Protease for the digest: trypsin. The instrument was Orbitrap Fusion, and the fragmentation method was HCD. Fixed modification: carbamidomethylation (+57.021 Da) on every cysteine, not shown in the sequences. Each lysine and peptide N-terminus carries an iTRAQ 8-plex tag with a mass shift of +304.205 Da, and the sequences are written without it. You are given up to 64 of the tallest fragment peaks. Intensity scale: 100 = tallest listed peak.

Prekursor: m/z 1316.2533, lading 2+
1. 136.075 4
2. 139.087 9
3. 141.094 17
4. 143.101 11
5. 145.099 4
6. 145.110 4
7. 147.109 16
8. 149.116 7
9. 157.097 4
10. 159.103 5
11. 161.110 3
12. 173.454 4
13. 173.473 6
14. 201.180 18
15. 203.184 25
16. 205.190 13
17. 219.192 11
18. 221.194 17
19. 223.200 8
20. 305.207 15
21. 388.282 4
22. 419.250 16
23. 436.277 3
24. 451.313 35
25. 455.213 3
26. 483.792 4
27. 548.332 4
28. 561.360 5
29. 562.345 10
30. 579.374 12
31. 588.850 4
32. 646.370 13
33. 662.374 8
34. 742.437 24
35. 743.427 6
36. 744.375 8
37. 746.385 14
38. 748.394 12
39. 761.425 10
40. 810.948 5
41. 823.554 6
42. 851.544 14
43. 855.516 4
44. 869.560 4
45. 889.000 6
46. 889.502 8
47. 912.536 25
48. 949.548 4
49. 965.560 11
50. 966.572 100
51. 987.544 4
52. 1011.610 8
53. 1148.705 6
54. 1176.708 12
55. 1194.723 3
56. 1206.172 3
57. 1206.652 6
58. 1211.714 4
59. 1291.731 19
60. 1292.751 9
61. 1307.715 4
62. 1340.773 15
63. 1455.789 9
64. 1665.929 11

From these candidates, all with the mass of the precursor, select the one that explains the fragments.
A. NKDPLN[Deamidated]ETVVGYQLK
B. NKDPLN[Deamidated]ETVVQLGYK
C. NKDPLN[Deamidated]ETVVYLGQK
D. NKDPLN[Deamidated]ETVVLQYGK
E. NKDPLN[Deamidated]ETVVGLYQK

E

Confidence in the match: 99%
Assignments: b3 (966.572); y1 (451.313); y5 (912.536); y3 (742.437); b6 (1291.731); b1 (419.250); y9 (1340.773); cleaved tag (305.207); b2 (851.544); y2 (579.374); b5 (1176.708); y12 (1665.929); y2-NH3 (562.345); b8 2+ (761.425); y10 (1455.789); b11 2+ M+1 (889.502); y9-NH3 2+ (662.374); y6 (1011.610); a2 (823.554); b11 2+ (889.000); b9 2+ (810.948); y2-H2O (561.360); parent-NH3 2+ (1307.715); KD internal (548.332); y8 (1211.714); y4 (855.516); VG internal (157.097); imm. Y (136.075); b3-NH3 (949.548)